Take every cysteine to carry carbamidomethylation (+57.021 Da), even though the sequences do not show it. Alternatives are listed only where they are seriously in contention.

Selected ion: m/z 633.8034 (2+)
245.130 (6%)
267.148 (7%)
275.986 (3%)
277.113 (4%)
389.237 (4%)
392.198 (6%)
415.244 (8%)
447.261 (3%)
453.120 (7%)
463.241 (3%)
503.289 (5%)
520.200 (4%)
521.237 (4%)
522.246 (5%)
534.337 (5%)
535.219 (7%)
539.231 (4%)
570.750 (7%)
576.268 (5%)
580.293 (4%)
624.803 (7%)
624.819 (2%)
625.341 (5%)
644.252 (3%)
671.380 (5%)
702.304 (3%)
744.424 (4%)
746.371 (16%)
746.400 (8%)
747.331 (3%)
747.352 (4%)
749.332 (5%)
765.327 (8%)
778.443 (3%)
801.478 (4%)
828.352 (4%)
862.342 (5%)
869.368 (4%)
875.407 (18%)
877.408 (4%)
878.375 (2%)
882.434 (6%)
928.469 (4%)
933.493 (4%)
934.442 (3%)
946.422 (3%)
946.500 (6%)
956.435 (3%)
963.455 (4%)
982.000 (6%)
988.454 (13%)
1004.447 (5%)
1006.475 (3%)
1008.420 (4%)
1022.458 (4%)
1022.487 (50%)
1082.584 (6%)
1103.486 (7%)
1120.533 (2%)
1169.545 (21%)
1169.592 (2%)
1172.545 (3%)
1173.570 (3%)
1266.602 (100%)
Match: PFFENENIEK [very high]
Modified residues: none
Elemental formula: C58H83N13O19
Precursor error: -0.5 ppm
Matched intensity: 52%
Cleavages seen: 6 of 9
Protein match: DNA polymerase I (polA, A0A1J7CBA3)
Location: 427-436
Taxon: Flavobacterium johnsoniae
Residues the ladder does not order: N5-E6, I8-K10
Fragment matches: 245.13 is b2; 389.24 is y3; 392.20 is b3; 503.29 is y4; 521.24 is b4; 576.27 is y9-H2O^2+; 624.80 is parent-H2O^2+; 746.37 is y6; 875.41 is y7; 878.38 is b7; 1022.49 is y8; 1103.49 is b9-NH3; 1169.55 is y9; 1266.60 is parent

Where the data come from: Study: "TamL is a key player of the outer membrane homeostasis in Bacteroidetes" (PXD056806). Species: Flavobacterium johnsoniae. Conditions of this sample: medium: CYE medium. Proteins were subjected to digestion with trypsin. The peptides were measured on timsTOF Pro.